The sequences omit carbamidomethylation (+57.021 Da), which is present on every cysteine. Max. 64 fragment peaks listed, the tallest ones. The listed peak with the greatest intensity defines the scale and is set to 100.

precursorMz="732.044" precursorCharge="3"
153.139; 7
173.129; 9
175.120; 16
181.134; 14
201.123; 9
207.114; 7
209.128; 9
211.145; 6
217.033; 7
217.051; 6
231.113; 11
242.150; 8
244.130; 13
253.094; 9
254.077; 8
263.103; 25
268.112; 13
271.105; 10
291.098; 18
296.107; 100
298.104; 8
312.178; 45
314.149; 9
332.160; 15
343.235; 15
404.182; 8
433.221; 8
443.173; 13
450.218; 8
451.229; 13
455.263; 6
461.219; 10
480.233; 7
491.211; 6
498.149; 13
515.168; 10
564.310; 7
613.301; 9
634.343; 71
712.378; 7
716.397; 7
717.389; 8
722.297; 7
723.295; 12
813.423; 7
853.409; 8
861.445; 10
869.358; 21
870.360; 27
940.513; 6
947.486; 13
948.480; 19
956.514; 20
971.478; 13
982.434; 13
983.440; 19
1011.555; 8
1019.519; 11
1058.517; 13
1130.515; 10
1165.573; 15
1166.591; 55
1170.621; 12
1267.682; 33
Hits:
#1 (ac)-NNEDVSIIPPLFTVSVDHR (0.70)
Measured neutral mass: 2193.110 Da
Annotated peaks:
m/z 175.120: y1
m/z 253.094: b2-18
m/z 254.077: b2-17
m/z 271.105: b2
m/z 312.178: y2
m/z 455.263: internal-PPLF
m/z 498.149: b4-17
m/z 515.168: b4
m/z 613.301: y5
m/z 634.343: y11^2
m/z 712.378: y6
m/z 813.423: y7
m/z 1019.519: y18^2
m/z 1170.621: y10
m/z 1267.682: y11

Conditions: The sample under study is from Mus musculus. Conditions of this sample: strain: C57BL/6; material: jejunum enterocytes. The peptides come from proteins digested with trypsin. Fragmentation by HCD.